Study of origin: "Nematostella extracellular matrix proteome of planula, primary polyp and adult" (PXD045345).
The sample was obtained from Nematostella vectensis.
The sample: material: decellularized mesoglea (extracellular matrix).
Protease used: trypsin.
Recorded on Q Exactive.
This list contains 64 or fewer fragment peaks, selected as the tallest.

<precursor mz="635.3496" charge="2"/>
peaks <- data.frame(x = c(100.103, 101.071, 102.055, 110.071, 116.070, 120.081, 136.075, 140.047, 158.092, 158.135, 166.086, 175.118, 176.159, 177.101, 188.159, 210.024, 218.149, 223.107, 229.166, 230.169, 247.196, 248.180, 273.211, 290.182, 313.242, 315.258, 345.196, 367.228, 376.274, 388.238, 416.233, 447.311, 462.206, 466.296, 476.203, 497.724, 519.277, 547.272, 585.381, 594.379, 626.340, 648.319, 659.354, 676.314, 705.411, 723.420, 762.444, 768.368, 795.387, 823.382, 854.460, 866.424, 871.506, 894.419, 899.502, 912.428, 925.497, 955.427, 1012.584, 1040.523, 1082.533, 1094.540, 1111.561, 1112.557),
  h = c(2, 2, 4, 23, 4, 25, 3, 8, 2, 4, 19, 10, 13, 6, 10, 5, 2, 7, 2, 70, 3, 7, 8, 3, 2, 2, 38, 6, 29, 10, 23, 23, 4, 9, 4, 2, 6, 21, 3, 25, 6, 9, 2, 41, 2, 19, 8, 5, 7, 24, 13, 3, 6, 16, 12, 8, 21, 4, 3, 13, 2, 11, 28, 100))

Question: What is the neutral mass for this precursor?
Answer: From (m/z − 1.00728) × 2 we get 1268.685 Da.

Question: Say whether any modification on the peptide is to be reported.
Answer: Yes, the peptide bears a TMT 6/10/11-plex tag on the N-terminus and a TMT 6/10/11-plex tag on K7.

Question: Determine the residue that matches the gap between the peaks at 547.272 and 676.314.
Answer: The spacing comes out at 129.042. That corresponds to glutamate (E), residue mass 129.043.

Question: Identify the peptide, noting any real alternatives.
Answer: [+229.1629]-DAMEFAK[+229.1629] (almost certain, 99%)

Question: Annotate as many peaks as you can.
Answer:
imm. E: 102.055
imm. F: 120.081
intact tag: 230.169
b1+: 345.196
y1+: 376.274
a2+: 388.238
b2+: 416.233
y2+: 447.311
a3+: 519.277
b3+: 547.272
y3+: 594.379
p-H2O++: 626.340
a4+: 648.319
b4+: 676.314
y4-H2O+: 705.411
y4+: 723.420
a5+: 795.387
b5+: 823.382
y5+: 854.460
a6+: 866.424
b6+: 894.419
y6+: 925.497

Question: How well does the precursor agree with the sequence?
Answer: The mass error is +0.5 ppm, as the calculated m/z is 635.3493.

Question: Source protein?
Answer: ornithine carbamoyltransferase (NEMVEDRAFT_v1g182282, A7RV06), residues 247 to 253.